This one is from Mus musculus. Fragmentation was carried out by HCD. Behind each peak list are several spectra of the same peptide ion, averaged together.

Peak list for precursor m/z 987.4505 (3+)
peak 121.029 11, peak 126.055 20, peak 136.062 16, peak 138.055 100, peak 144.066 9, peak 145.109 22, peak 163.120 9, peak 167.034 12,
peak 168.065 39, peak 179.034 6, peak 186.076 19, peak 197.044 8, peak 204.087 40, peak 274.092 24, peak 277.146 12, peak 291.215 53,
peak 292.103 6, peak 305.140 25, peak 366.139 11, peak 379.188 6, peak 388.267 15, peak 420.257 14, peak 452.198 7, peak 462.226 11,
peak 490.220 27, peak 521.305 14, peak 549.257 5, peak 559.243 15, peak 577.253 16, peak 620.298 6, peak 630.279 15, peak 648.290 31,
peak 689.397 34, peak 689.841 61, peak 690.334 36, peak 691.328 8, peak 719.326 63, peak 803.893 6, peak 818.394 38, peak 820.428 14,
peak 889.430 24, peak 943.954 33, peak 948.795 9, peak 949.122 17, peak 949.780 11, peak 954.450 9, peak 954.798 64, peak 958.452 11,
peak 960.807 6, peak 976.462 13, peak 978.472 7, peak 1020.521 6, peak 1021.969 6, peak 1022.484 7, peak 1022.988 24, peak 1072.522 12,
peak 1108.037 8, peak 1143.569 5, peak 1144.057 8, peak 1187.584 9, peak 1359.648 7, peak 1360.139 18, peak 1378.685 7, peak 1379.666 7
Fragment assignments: y1 +K[iTRAQ4plex] = 291.215; y2 +E = 420.257; y3 +T = 521.305; y5 +PA = 689.397; y6 +M = 820.428; y8 +AE = 1020.521; y11 +SRD = 1378.685; y11 2+ = 689.841; y13 2+ +ID = 803.893; b1 +[iTRAQ4plex]-C[Carbamidomethyl] = 305.140; b3 +GQ = 490.220; b4 +S = 577.253; b5 +A = 648.290; b6 +A = 719.326; b7 +V = 818.394; b8 +A = 889.430; b9 +S = 976.462; y17-H3PO4 2+ = 943.954; y19-H3PO4 2+ = 1022.988; y20-H3PO4 2+ = 1072.522; y21-H3PO4 2+ = 1108.037; y22-H3PO4 2+ = 1143.569; b4-H2O = 559.243; b5-H2O = 630.279; b9-H2O = 958.452; b20-H3PO4 2+ = 1021.969; a1 = 277.146; a3 = 462.226; a4 = 549.257; a5 = 620.298; a6 = 691.328; parent-H3PO4 3+ = 954.798; cleaved tag = 145.109; y11 2+ 13C = 690.334; b20-H3PO4 2+ 13C = 1022.484; y22-H3PO4 2+ 13C = 1144.057; y11 13C = 1379.666
Candidates, best first:
- [iTRAQ4plex]-C[Carbamidomethyl]GQSAAVASPGGS[Phospho]IDSRDAEMPATEK[iTRAQ4plex] [95%]
Modifications: an iTRAQ 4-plex tag on the N-terminus, carbamidomethylation on C1, phosphorylation on S13 and an iTRAQ 4-plex tag on K26
Matched intensity: 63%
Backbone bonds with an ion: 16 of 25
Order not shown by the fragments: G2-Q3, P10-S13, I14-D15, S16-D18, A19-E20, P22-A23